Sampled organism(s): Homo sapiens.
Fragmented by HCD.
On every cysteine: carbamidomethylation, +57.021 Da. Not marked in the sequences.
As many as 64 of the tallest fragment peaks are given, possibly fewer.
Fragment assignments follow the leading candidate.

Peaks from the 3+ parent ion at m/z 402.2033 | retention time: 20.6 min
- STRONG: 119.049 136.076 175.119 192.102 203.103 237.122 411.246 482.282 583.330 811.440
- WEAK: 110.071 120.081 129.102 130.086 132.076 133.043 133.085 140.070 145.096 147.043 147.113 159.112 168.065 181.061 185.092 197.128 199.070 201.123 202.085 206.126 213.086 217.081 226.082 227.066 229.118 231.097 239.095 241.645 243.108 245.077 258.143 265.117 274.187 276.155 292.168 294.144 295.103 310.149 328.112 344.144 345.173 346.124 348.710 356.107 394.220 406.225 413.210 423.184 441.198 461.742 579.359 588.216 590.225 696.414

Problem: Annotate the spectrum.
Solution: 175.119 -> y1+, 274.187 -> y2+, 411.246 -> y3+, 206.126 -> y3++, 482.282 -> y4+, 241.645 -> y4++, 583.330 -> y5+, 292.168 -> y5++, 696.414 -> y6+, 348.710 -> y6++, 811.440 -> y7+, 406.225 -> y7++, 265.117 -> b2+, 394.220 -> y3-NH3+, 461.742 -> y8-H2O++, 237.122 -> a2+, 201.123 -> int(DL-CO), 203.103 -> int(TE-CO), 213.086 -> int(TE-H2O), 217.081 -> int(ED-CO), 227.066 -> int(ED-H2O), 229.118 -> int(DL), 231.097 -> int(TE), 245.077 -> int(ED), 310.149 -> int(TAH), 328.112 -> int(TED-H2O), 346.124 -> int(TED), 110.071 -> H immonium, 136.076 -> Y immonium

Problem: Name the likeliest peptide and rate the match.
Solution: {"YTEDLTAHVR": "99%"}

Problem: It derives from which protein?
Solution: Polypeptide N-acetylgalactosaminyltransferase 18 (GALNT18, Q6P9A2), residues 390 to 399.

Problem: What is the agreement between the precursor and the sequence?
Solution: Theory gives m/z 402.2034; the error is then -0.3 ppm.

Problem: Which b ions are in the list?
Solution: b2.